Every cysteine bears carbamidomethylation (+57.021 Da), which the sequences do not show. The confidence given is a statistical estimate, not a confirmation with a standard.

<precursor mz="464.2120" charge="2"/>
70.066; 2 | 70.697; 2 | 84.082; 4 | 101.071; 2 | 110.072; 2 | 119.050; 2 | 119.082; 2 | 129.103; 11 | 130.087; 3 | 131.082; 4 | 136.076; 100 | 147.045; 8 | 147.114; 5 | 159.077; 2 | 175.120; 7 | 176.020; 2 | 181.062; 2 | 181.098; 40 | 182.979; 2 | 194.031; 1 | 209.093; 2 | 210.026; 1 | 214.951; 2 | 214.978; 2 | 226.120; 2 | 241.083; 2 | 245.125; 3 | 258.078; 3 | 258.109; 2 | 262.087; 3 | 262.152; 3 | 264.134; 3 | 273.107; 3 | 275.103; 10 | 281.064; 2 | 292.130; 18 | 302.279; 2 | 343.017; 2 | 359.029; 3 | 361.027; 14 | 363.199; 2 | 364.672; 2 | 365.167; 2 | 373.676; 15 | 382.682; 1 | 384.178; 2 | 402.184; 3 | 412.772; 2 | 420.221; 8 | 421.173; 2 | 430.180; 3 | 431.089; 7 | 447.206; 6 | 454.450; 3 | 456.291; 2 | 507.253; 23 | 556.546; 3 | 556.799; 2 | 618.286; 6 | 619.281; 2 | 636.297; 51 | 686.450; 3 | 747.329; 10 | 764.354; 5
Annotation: 175.120 -> y1 +R; 262.152 -> y2 +S; 363.199 -> y3 +T; 420.221 -> y4 +G; 507.253 -> y5 +S; 636.297 -> y6 +E; 764.354 -> y7 +Q; 382.682 -> y7^2+; 292.130 -> b2 +YQ; 421.173 -> b3 +E; 245.125 -> y2-NH3; 618.286 -> y6-H2O; 747.329 -> y7-NH3; 373.676 -> y7-H2O^2+; 275.103 -> b2-NH3; 264.134 -> a2; 131.082 -> int. GT-CO; 159.077 -> int. GT; 258.109 -> int. QE; 101.071 -> imm. Q; 136.076 -> imm. Y
Assignment: YQESGTSR [99%]
PTMs: none
Molecular formula: C37H58N12O16
Calculated monoisotopic mass: 926.4094 Da
Precursor error: +0.1 ppm
Bonds covered: 7 of 7
Protein match: RxLR effector candidate protein (Esi_0007_0147, D8LRS8)
Residues: 108-115
Species: Ectocarpus siliculosus
Neutral mass: 926.409 Da

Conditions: The biological source of the sample is Ectocarpus siliculosus. Sample conditions: strain: Ec32; material: histones from isolated nuclei; extract: acid-extracted histones, SDS-PAGE gel band, protease digest. The peptides come from proteins digested with trypsin. Note that the data were acquired on Q Exactive HF-X with HCD fragmentation.